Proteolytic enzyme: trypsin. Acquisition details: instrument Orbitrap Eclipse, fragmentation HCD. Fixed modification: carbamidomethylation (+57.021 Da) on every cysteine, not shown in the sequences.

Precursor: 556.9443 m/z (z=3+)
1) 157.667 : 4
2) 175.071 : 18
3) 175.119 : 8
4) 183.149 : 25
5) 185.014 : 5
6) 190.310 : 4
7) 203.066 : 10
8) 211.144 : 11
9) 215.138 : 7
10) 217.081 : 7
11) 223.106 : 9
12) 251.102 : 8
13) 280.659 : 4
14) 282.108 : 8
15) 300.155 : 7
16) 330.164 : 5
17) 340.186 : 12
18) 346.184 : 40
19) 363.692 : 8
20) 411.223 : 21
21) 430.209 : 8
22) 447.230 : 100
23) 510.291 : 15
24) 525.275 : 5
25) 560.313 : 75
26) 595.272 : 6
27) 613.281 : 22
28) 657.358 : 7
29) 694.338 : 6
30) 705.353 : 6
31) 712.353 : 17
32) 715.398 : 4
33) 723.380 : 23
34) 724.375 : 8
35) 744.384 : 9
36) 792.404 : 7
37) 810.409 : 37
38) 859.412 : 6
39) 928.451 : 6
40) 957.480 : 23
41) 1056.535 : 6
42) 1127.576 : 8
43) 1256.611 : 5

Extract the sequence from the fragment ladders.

The uncharged mass of the precursor at m/z 556.9443 (3+) is 1667.811 Da.

y ions in order from the C-terminus, measured from water plus a proton (19.018):
y1 175.119: +156.101 = R
y3 346.184: +171.065 = a gap consistent with G + N
y4 447.230: +101.046 = T
y5 560.313: +113.083 = L/I
y6 723.380: +163.067 = Y
y7 810.409: +87.029 = S
y8 957.480: +147.071 = F
y9 1056.535: +99.055 = V
y10 1127.576: +71.041 = A
y11 1256.611: +129.035 = E
The gap from the last y ion to the whole peptide (MH+) is 412.21, which corresponds to residues left unassigned

For the b series, read from the N-terminus and start from a proton (1.007):
b2 203.066: +202.059 = a gap consistent with A + M, or D + S
b(n) 613.281: +410.215 = residues left unassigned
b(n) 712.353: +99.072 = V
b(n) 859.412: +147.059 = F

Joining the ladders at b 203.066 and y 1256.611: 210.15 = a gap consistent with L/I + P

Sequence with mass gaps: [gap 202.059][gap 210.15]EAVFSYLT[gap 171.065]R. L is written for L/I.

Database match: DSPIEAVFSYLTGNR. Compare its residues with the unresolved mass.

- DS: calculated 202.059, observed 202.059
- PI: calculated 210.137, observed 210.15
- GN: calculated 171.064, observed 171.065
Peptide mass: 1667.816 Da (calculated).

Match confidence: confident
Assigned peaks:
ion	m/z
a2	175.071
y1	175.119
PI-CO internal	183.149
b2	203.066
PI internal	211.144
LT internal	215.138
SY-CO internal	223.106
SY internal	251.102
y5 2+	280.659
b3-H2O	282.108
EAV internal	300.155
PIE internal	340.186
y3	346.184
PIEA internal	411.223
y4-NH3	430.209
y4	447.230
PIEAV internal	510.291
y5	560.313
b6-H2O	595.272
b6	613.281
PIEAVF internal	657.358
b7-H2O	694.338
b7	712.353
y6	723.380
y7-H2O	792.404
y7	810.409
b8	859.412
b9-H2O	928.451
y8	957.480
y9	1056.535
y10	1127.576
y11	1256.611